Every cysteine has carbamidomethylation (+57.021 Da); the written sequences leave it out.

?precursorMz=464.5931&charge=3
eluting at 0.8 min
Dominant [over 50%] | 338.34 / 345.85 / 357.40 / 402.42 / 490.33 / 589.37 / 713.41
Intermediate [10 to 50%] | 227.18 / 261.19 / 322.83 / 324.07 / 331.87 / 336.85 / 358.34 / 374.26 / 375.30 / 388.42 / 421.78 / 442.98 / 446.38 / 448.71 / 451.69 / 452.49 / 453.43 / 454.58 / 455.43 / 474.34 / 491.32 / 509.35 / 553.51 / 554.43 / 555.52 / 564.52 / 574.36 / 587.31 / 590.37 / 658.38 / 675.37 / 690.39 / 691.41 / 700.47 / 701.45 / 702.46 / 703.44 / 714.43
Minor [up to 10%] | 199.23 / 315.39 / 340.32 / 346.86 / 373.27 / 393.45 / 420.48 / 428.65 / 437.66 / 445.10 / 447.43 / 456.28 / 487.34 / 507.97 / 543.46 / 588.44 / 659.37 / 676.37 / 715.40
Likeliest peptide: ERPIGHLVDSLR
Confidence in the match: confident, 99%
Calculated mass: 1390.7681 Da
Backbone bonds with an ion: 7 of 11
Residues whose order the peaks leave open: R2-I4, S10-R12
Matched peaks:
375.30: y3
490.33: y4
589.37: y5
702.46: y6
420.48: y7++
448.71: y8++
421.78: y11+++
690.39: b6
345.85: b6++
402.42: b7++
509.35: b9++
491.32: y4 iso1
590.37: y5 iso1
691.41: b6 iso1
703.44: y6 iso1

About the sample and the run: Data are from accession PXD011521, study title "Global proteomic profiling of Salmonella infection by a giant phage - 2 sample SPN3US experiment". The digest was prepared with trypsin. Instrument for these spectra: LTQ Orbitrap Velos. Fragment m/z values are accurate only to about 0.5.